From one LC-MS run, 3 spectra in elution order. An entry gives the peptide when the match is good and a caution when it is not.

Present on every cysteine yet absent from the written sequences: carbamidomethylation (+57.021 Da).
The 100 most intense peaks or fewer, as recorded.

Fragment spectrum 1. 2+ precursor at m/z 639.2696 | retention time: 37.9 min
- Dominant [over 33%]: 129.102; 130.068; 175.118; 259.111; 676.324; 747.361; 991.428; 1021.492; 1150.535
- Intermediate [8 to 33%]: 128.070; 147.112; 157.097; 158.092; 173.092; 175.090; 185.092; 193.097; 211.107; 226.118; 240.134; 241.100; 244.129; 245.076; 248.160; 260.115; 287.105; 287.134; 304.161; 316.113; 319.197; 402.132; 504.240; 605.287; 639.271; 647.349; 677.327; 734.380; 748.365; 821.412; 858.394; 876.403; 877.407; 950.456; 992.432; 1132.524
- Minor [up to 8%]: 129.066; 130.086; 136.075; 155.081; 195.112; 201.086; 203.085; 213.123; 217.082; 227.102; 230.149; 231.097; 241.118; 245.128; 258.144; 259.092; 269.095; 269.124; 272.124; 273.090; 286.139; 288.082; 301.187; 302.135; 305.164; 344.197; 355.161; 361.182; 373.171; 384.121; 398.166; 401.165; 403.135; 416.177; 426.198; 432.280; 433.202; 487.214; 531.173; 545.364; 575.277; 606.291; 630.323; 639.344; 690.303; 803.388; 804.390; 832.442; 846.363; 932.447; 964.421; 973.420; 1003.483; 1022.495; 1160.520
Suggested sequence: [+26.0157]-EMDEAATAEER
Confidence: 0.85
Not ruled out: none close
Theoretical neutral mass: 1276.5241 Da | Share of listed intensity explained: 51% | Protein: Eukaryotic translation initiation factor 4 gamma 1 (EIF4G1, Q04637)
Peak labels: a2 (259.111), y1 (175.118), y9 (991.428), y7 (747.361), y6 (676.324), b3 (402.132), y2 (304.161), y8 (876.403), y5 (605.287), b2 (287.105), y9 isotope (992.432), a1 (128.070), AAT-H2O internal (226.118), prec^2 (639.271), DE internal (245.076), DEA internal (316.113), AT internal (173.092), y6 isotope (677.327), AAT internal (244.129), y2-NH3 (287.134), y1-NH3 (158.092), y7 isotope (748.365), y4 (504.240), y8-H2O (858.394), y8 isotope (877.407), a2 isotope (260.115), b3-H2O (384.121), EA internal (201.086), b4 (531.173), y4-NH3 (487.214), y3 (433.202), b2-H2O (269.095), EAAT internal (373.171), AT-H2O internal (155.081), EE internal (259.092), y3-NH3 (416.177), EE-CO internal (231.097), b3 isotope (403.135), DE-CO internal (217.082), y5 isotope (606.291), y2 isotope (305.164), TAE internal (302.135), y9-H2O (973.420), EAA internal (272.124)

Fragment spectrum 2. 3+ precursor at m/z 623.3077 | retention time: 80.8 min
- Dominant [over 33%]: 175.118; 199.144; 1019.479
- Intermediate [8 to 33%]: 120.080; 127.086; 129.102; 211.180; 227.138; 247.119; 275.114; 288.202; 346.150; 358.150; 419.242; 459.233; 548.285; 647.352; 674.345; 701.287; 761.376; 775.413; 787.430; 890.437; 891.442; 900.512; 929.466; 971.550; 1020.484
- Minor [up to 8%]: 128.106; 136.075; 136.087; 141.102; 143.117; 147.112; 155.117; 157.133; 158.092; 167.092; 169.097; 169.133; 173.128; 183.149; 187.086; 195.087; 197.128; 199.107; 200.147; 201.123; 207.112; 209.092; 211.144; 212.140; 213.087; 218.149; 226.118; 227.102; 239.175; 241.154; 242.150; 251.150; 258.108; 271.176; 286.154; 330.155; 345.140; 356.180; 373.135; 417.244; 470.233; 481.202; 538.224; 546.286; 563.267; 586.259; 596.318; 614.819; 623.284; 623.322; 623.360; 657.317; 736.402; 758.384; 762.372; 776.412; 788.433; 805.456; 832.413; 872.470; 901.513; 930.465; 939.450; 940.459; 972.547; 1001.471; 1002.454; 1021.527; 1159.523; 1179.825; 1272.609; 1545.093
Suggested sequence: [+26.0157]-IVYGHLDDPASQEIER
Confidence: 0.85
Not ruled out: none close
Theoretical neutral mass: 1866.9112 Da | Share of listed intensity explained: 22% | Protein: Aconitate hydratase, mitochondrial (ACO2, Q99798)
Peak labels: y1 (175.118), a2 (211.180), y8 (929.466), y5 (674.345), y6 (761.376), YGH internal (358.150), b2 (239.175), imm Y (136.075), y8 isotope (930.465), y3 (417.244), y5-NH3 (657.317), y10 (1159.523), y1-NH3 (158.092), SQE internal (345.140), y7 (832.413), y4 (546.286), b8 (939.450), y11 (1272.609), b8^2 (470.233), b8 isotope (940.459), HLDD internal (481.202), b5 (596.318)

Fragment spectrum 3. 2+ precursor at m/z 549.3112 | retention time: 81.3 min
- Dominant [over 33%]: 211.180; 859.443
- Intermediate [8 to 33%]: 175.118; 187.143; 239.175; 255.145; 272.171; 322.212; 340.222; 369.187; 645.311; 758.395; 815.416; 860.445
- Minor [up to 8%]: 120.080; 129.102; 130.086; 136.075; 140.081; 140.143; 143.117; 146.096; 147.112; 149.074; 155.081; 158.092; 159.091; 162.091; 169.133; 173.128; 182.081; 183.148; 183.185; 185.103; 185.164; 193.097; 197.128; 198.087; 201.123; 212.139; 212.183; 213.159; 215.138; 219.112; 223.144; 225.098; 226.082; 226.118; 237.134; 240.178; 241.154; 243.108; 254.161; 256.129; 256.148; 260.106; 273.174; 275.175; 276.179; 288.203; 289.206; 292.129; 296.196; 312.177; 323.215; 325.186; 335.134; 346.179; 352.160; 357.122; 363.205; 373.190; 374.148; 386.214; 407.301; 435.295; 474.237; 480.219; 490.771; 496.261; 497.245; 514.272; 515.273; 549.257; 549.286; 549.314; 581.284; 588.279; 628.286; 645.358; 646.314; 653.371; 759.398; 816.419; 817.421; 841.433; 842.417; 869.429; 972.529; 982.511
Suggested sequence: [+26.0157]-VITIMQNPR
Confidence: 0.80
Not ruled out: none close
Peak labels: a2 (211.180), y7 (859.443), y5 (645.311), y7 isotope (860.445), b2 (239.175), y2-NH3 (255.145), y6 (758.395), y2 (272.171), b3-H2O (322.212), y1 (175.118), y3-NH3 (369.187), IT-CO internal (187.143), b3 (340.222), IT internal (215.138), y4 (514.272), a2 isotope (212.183), MQ internal (260.106), MQN internal (374.148), y6 isotope (759.398), y3 (386.214), y5 isotope (646.314), QN internal (243.108), y1-NH3 (158.092), y7-NH3 (842.417), y4-NH3 (497.245), y7-H2O (841.433), b2 isotope (240.178), y5-NH3 (628.286), TIMQ internal (474.237), TIM internal (346.179), IMQ internal (373.190), b4-H2O (435.295), y8 (972.529), y4 isotope (515.273), y2-H2O (254.161), y2-NH3 isotope (256.148), IT-H2O internal (197.128), y4-H2O (496.261), y2 isotope (273.174), b3-H2O isotope (323.215)

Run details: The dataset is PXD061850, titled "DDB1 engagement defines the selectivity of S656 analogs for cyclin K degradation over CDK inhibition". The sample originates from Homo sapiens. The digest was prepared with trypsin. Acquisition: HCD on Q Exactive HF.